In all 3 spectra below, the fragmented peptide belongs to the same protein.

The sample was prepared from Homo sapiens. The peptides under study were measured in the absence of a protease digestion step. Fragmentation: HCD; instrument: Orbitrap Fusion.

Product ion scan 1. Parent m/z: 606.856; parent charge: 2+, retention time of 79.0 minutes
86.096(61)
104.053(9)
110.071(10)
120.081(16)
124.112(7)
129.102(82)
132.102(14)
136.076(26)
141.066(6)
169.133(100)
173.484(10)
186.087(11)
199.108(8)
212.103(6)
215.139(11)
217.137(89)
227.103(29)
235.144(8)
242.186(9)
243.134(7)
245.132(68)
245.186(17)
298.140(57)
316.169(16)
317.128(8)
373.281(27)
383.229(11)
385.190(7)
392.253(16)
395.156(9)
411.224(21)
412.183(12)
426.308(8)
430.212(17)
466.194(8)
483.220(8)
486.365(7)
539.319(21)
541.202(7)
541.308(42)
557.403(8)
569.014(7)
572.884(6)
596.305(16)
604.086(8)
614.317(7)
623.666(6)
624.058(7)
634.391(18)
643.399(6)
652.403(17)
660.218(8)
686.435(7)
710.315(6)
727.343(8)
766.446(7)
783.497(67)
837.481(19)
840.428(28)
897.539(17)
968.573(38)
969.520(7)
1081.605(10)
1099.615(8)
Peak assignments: y1 132.102, y2 245.186, y3 373.281, y4 486.365, y5 557.403, y7 783.497, y7++ 392.253, y8 897.539, y9 968.573, y10 1099.615, b2 245.132, b3 316.169, b4 430.212, b7 727.343, b8 840.428, b10 1081.605, b10++ 541.308, b7-NH3 710.315, a2 217.137, int AN 186.087, int PE-CO 199.108, int NP 212.103, int PE 227.103, int LK 242.186, int PEA 298.140, int MAN 317.128, int PEAL 411.224, int ANPE 412.183, int ALKI 426.308, int PEALK 539.319, int PEALKI 652.403, imm. L/I 86.096, imm. M 104.053
ID: LMANPEALKIL
ID confidence: 99%

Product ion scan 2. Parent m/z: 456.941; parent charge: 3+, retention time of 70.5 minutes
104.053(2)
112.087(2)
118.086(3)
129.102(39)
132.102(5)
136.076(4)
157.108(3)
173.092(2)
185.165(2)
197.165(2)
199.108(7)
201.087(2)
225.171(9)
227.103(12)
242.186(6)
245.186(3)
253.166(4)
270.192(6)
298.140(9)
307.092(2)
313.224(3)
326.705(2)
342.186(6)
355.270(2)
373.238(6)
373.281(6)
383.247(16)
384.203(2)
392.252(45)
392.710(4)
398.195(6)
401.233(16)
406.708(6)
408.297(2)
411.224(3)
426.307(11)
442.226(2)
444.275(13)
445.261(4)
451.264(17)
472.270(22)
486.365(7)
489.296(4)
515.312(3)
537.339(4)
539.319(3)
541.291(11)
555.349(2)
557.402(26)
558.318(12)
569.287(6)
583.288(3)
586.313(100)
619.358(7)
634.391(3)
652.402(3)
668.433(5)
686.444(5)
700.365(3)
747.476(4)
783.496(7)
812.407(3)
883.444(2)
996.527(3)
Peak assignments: y1 132.102, y2 245.186, y3 373.281, y4 486.365, y5 557.402, y6 686.444, y7 783.496, y7++ 392.252, b2 270.192, b3 401.233, b4 472.270, b5 586.313, b6++ 342.186, b7 812.407, b7++ 406.708, b8 883.444, b8++ 442.226, b9 996.527, b11++ 619.358, y3-H2O 355.270, y6-H2O 668.433, y7-H2O++ 383.247, b2-NH3 253.166, b3-NH3 384.203, b5-NH3 569.287, b7-NH3++ 398.195, a3 373.238, a4 444.275, a5 558.318, prec-NH3+++ 451.264, int EA-CO 173.092, int PE-CO 199.108, int EA 201.087, int PE 227.103, int LK 242.186, int PEA 298.140, int ALK 313.224, int PEAL 411.224, int ALKI 426.307, int PEALK 539.319, int PEALKI 652.402, imm. M 104.053, imm. R-NH3 112.087
ID: RLMANPEALKIL
ID confidence: 99%

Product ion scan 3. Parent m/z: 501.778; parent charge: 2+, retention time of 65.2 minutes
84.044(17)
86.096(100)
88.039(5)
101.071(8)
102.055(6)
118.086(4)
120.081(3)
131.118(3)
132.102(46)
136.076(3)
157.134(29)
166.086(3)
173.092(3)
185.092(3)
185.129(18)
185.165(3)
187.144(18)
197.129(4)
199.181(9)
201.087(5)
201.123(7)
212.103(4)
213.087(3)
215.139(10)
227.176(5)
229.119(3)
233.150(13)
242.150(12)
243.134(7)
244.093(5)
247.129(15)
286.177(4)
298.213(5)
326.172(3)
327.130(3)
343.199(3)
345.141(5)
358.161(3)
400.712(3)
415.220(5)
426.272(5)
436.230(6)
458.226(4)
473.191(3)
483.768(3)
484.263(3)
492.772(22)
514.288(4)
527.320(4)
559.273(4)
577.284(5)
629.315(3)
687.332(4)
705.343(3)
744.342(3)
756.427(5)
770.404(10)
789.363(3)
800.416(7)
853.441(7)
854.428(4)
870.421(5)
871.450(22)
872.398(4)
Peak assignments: y1 132.102, y2 233.150, y5 577.284, y6 705.343, b2 185.129, b3 298.213, b4 426.272, b5 527.320, b7 770.404, b8 871.450, y2-H2O 215.139, y3-H2O 343.199, y4-H2O 458.226, y5-H2O 559.273, y6-H2O 687.332, y7-H2O 800.416, b8-H2O 853.441, b8-NH3 854.428, a2 157.134, prec-H2O++ 492.772, int IL-CO 199.181, int IL 227.176, int LQ 242.150, int DQ 244.093, int QTD-H2O 327.130, int QTD 345.141, imm. Q-NH3 84.044, imm. L/I 86.096, imm. D 88.039, imm. Q 101.071
ID: AILQTDQTL
ID confidence: 99%
Probably mixed in: TLAEVDDQL, charge 2, m/z 502.25; its peaks: b3 286.177, b4 415.220, b5 514.288, b6 629.315, b7 744.342, y7 789.363, b8 872.398

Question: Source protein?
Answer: Guanylate-binding protein 1 (GBP1, P32455).

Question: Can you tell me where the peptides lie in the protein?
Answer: RLMANPEALKIL (20-31), LMANPEALKIL (21-31), AILQTDQTL (474-482).

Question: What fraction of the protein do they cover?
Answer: 4% of the sequence (21 out of 592 residues).